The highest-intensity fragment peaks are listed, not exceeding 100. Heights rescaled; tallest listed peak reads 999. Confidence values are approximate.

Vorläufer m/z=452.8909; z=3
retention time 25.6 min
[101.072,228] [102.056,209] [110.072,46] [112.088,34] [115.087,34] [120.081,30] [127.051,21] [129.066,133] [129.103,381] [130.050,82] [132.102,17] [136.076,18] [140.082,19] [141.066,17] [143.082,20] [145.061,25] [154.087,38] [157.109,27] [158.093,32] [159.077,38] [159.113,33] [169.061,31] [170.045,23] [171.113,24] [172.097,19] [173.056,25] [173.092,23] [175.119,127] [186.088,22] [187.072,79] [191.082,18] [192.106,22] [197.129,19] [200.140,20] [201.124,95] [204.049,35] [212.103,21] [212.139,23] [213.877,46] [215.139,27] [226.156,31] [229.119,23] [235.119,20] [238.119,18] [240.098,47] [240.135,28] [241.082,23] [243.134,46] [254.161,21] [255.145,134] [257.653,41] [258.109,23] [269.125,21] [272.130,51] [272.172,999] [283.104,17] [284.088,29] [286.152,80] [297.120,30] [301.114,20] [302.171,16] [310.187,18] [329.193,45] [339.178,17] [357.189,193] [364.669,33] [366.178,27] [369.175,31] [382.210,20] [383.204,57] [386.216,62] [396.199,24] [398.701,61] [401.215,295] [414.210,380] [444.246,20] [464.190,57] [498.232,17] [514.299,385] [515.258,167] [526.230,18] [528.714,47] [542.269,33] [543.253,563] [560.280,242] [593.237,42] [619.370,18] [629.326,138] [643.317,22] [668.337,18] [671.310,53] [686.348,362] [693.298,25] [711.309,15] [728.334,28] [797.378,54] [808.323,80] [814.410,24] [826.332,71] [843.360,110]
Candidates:
1. REAGEQGDIEPR: high
Calculated mass: 1355.6430 Da | Cleavages seen: 10 of 11 | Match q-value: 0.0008 | Taxon: Homo sapiens | Order not shown by the fragments: R1-E2
Assigned peaks: 272.172 (y2), 543.253 (b5), 514.299 (y4), 414.210 (b4), 686.348 (y6), 401.215 (y3), 101.072 (immonium Q), 102.056 (immonium E), 357.189 (b3), 515.258 (a5), 629.326 (y5), 255.145 (y2-NH3), 129.066 (int. AG), 175.119 (y1), 843.360 (b8), 201.124 (int. DI-CO), 286.152 (b2), 187.072 (int. GE), 826.332 (b8-NH3), 386.216 (a4), 398.701 (y7-H2O^2), 383.204 (y3-H2O), 797.378 (y7-NH3), 671.310 (b6), 272.130 (b5^2), 240.098 (int. EQ-H2O), 243.134 (int. IE), 329.193 (a3), 257.653 (y4^2), 159.077 (int. GE-CO), 112.088 (immonium R-NH3), 364.669 (b7^2), 158.093 (y1-NH3), 169.061 (int. GE-H2O), 728.334 (b7), 215.139 (int. IE-CO), 157.109 (y1-H2O), 173.056 (int. GD), 145.061 (int. GD-CO), 396.199 (b4-H2O), 814.410 (y7), 229.119 (int. DI), 258.109 (int. EQ), 186.088 (int. QG), 643.317 (a6), 192.106 (y3-H2O^2), 254.161 (y2-H2O), 269.125 (b2-NH3), 301.114 (int. QGD), 526.230 (b5-NH3), 668.337 (y6-H2O), 339.178 (b3-H2O), 711.309 (b7-NH3)

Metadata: The sample originates from Homo sapiens. These are peptides measured without any protease digest. Spectra were acquired by HCD fragmentation; the instrument was Q Exactive HF.